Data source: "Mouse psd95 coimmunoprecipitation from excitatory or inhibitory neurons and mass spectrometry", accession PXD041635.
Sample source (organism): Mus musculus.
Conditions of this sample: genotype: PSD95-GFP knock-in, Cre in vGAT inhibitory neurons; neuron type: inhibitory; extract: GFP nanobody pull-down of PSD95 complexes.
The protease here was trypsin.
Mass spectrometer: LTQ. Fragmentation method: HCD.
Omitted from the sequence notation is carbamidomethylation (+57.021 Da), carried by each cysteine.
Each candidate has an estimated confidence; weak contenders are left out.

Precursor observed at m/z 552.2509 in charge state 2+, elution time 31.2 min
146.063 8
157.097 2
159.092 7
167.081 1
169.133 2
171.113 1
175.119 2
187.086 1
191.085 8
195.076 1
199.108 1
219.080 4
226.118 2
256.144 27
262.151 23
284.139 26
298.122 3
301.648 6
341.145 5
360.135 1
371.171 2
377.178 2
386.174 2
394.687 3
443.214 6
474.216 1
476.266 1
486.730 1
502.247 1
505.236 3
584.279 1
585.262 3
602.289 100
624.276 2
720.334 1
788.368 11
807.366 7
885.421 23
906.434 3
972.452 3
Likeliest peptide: MSPWPQDSR 99%
Calculated monoisotopic mass: 1102.4866 Da
Precursor error: +0.6 ppm
Explained intensity: 89%
Bond coverage: 8 of 8
Neutral mass: 1102.487 Da
Ion assignments: 602.29 -> y5; 256.14 -> int PW-28; 284.14 -> int PW; 262.15 -> y2; 885.42 -> y7; 788.37 -> y6; 191.09 -> a2; 159.09 -> immonium W; 443.21 -> y7^2; 301.65 -> y5^2; 341.15 -> int PQD; 219.08 -> b2; 972.45 -> y8; 394.69 -> y6^2; 585.26 -> y5-17; 298.12 -> b3-18; 505.24 -> y4; 377.18 -> y3; 371.17 -> int SPW; 175.12 -> y1; 624.28 -> int PWPQD; 386.17 -> y6-17^2; 226.12 -> int PQ; 584.28 -> y5-18; 486.73 -> y8^2